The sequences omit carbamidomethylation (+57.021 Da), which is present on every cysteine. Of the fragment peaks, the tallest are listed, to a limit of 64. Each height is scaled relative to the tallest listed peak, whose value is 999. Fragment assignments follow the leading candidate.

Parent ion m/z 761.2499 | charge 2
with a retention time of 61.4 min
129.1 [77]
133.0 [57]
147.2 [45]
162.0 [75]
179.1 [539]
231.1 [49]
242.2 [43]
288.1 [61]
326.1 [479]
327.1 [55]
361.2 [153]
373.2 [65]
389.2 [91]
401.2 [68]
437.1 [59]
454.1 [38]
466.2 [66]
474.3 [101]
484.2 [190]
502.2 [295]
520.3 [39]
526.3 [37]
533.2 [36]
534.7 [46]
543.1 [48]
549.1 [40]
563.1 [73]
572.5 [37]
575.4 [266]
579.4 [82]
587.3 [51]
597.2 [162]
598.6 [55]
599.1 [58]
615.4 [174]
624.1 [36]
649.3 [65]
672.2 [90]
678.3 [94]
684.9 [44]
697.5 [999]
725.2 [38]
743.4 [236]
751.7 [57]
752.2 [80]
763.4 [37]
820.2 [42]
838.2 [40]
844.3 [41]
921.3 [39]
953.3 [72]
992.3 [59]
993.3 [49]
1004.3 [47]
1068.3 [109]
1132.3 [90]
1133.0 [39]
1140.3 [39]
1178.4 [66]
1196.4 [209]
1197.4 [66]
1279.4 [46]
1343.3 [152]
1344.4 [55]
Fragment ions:
- y(1) +C, 179.1
- y(2) +F, 326.1
- y(3) +Q, 454.1
- y(6) +CDD, 844.3
- b(5), 563.1
- b(6) +D, 678.3
- b(7) +C, 838.2
- b(8) +D, 953.3
- b(9) +D, 1068.3
- b(10) +Q, 1196.4
- b(11) +F, 1343.3
- b(11)(2+), 672.2
- y(1)-NH3, 162.0
- y(3)-NH3, 437.1
- b(7)-H2O, 820.2
- b(10)-H2O, 1178.4
- precursor-H2O(2+), 752.2
- b(10) iso1, 1197.4
- b(11) iso1, 1344.4
Hits:
1) GM[Oxidation]KDDDCDDQFC 99%
PTMs: oxidation on M2
Formula: C57H84N16O27S3
Calculated monoisotopic mass: 1520.4854 Da
Explained intensity: 35%
Bonds covered: 7 of 11
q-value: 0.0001
Source protein: Beta-arrestin-2 (Arrb2, Q91YI4)
Protein positions: 399-410
Neutral mass: 1520.485 Da
Residues the ladder does not order: G1-D5

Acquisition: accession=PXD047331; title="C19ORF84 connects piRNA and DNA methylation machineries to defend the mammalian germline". The sample was taken from Mus musculus. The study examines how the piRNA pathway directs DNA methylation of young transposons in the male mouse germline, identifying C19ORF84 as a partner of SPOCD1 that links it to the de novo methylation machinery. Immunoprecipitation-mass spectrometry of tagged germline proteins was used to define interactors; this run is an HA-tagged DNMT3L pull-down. Enzyme used for proteolysis: trypsin. Run on Orbitrap Fusion Lumos, fragmented with HCD. Fragment m/z values are accurate only to about 0.5.